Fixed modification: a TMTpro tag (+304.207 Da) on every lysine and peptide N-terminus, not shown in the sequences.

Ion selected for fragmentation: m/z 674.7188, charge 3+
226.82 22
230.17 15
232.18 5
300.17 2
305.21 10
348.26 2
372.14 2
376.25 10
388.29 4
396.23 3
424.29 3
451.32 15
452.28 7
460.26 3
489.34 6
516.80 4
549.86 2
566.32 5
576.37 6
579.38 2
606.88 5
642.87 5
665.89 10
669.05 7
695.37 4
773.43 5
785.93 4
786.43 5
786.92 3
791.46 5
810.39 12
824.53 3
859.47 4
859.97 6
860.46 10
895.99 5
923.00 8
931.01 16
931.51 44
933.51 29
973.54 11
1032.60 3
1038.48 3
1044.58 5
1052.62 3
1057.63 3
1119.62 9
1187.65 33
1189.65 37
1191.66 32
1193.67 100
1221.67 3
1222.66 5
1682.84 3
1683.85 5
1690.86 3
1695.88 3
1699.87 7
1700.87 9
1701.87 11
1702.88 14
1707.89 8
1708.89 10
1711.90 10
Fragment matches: y1 +K = 451.32, y4^2 +NTK = 549.86, y5^2 +N = 606.88, y8^2 +NED = 785.93, b1 +F = 452.28, b2 +N = 566.32, b3 +E = 695.37, b4 +D = 810.39, b6 +NN = 1038.48, a1 = 424.29, parent-NH3^3 = 669.05, cleaved tag = 305.21, y8^2 isotope = 786.43
Best hit: FNEDNNTKK, high
PTMs: only the fixed ones
Molecular formula: C70[13C]21H147N17[15N]6O27
Bonds covered: 7 of 8
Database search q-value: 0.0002
Protein match: Cis/trans isomerase (cti, Q6MMH8)
Protein's organism: Bdellovibrio bacteriovorus
Residues the ladder does not order: T7-K8
Probable co-eluting peptide: ALSSQQLAAR [z=2] - b2 = 489.34, b3 = 576.37, y7 = 773.43, b5 = 791.46, y8 = 860.46, y9 = 973.54, b7 = 1032.60

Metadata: The sample originates from Bdellovibrio bacteriovorus HD100. The enzyme used for digestion was trypsin. MS/MS acquired on Orbitrap Fusion Lumos.